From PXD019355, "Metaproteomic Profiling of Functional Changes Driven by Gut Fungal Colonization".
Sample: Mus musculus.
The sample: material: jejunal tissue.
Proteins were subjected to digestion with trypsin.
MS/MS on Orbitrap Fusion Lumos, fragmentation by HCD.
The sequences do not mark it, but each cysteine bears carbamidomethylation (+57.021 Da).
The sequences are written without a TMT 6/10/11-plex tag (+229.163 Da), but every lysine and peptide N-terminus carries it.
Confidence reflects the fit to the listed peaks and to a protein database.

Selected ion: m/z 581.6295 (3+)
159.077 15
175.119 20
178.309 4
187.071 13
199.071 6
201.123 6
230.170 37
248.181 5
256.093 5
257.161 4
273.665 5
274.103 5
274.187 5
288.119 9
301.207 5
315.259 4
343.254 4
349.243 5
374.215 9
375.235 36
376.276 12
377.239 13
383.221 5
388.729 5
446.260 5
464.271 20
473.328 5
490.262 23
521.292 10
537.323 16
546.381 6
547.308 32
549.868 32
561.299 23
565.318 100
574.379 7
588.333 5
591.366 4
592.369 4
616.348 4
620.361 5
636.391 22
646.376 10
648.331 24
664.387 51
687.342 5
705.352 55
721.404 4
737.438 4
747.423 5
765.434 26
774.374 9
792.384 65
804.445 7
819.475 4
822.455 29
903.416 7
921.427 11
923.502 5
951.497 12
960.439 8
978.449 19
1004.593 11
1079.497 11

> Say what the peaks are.
y1 = 175.119, y2 = 274.187, y3 = 375.235, y4 = 490.262, y5 = 561.299, y6 = 648.331, y7 = 705.352, y8 = 792.384, y9 = 921.427, y10 = 978.449, y11 = 1079.497, b1 = 377.239, b2 = 464.271, b3 = 565.318, b4 = 664.387, b5 = 765.434, b6 = 822.455, b7 = 951.497, y2-NH3 = 257.161, y7-H2O = 687.342, y8-H2O = 774.374, y9-H2O = 903.416, y10-H2O = 960.439, b2-H2O = 446.260, b3-H2O = 547.308, b4-H2O = 646.376, b5-H2O = 747.423, b6-H2O = 804.445, a1 = 349.243, a3 = 537.323, a4 = 636.391, a5 = 737.438, a7 = 923.502, int TG = 159.077, int GE = 187.071, int TV = 201.123, int GES-H2O = 256.093, int GES = 274.103, int TGE = 288.119, tag ion = 230.170

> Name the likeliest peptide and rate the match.
FSTVTGESGSADTVR [near certain, 99%]

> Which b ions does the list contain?
b1, b2, b3, b4, b5, b6 and b7.

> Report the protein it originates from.
Catalase (Cat, P24270), residues 113 to 127.

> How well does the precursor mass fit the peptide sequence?
Calculated m/z: 581.6301; error: -1.1 ppm.